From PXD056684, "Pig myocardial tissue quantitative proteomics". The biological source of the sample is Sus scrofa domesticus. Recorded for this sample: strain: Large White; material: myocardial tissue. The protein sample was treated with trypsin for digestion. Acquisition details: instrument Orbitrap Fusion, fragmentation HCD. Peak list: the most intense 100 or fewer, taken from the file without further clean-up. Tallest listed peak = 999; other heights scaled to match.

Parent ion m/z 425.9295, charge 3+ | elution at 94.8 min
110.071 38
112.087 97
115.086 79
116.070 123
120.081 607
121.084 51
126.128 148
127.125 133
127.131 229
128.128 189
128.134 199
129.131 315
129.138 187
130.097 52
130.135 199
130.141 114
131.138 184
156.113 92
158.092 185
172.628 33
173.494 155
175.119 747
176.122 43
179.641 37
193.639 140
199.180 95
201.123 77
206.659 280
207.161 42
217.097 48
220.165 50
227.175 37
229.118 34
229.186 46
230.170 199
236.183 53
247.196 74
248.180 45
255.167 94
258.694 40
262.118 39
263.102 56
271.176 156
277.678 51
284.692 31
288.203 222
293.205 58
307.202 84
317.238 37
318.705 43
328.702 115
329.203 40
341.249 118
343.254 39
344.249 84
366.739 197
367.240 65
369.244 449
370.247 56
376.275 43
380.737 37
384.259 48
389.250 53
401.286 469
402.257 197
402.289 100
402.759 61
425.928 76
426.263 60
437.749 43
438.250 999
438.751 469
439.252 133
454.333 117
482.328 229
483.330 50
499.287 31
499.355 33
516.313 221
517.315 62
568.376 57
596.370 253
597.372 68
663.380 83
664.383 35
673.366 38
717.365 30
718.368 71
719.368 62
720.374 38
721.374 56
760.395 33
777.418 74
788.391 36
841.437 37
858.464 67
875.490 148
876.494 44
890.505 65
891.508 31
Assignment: [TMT6plex]-RLNFDLLR [99%]
Modified residues: a TMT 6/10/11-plex tag on the N-terminus
Molecular formula: C55[13C]4H99N16[15N]O14
Monoisotopic mass: 1274.7662 Da
Precursor error: +0.4 ppm
Bond coverage: 7 of 7
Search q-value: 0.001
Observed mass: 1274.767 Da
Cleavage: one end was not made by the enzyme
Matched peaks: 438.250 b5^2, 175.119 y1, 120.081 immonium F, 438.751 b5^2 iso1, 401.286 y3, 129.131 reporter ion, 596.370 b3-17, 127.131 reporter ion, 482.328 b2-17, 288.203 y2, 516.313 y4, 128.134 reporter ion, 130.135 reporter ion, 230.170 whole tag, 128.128 reporter ion, 129.138 reporter ion, 158.092 y1-17, 131.138 reporter ion, 271.176 y2-17, 126.128 reporter ion, 875.490 b5, 193.639 b1^2, 127.125 reporter ion, 439.252 b5^2 iso2, 130.141 reporter ion, 402.289 y3 iso1, 112.087 immonium R-17, 199.180 LL-28 internal, 307.202 b3^2, 663.380 y5, 201.123 DL-28 internal, 425.928 p^3, 777.418 y6, 597.372 b3-17 iso1, 858.464 b5-17, 890.505 y7, 517.315 y4 iso1, 426.263 p^3 iso1, 263.102 FD internal, 121.084 immonium F iso1, 483.330 b2-17 iso1, 384.259 y3-17, 876.494 b5 iso1, 176.122 y1 iso1, 262.118 NF internal, 227.175 LL internal, 380.737 b4^2, 664.383 y5 iso1, 229.118 DL internal, 499.355 b2, 760.395 y6-17, 499.287 y4-17, 891.508 y7 iso1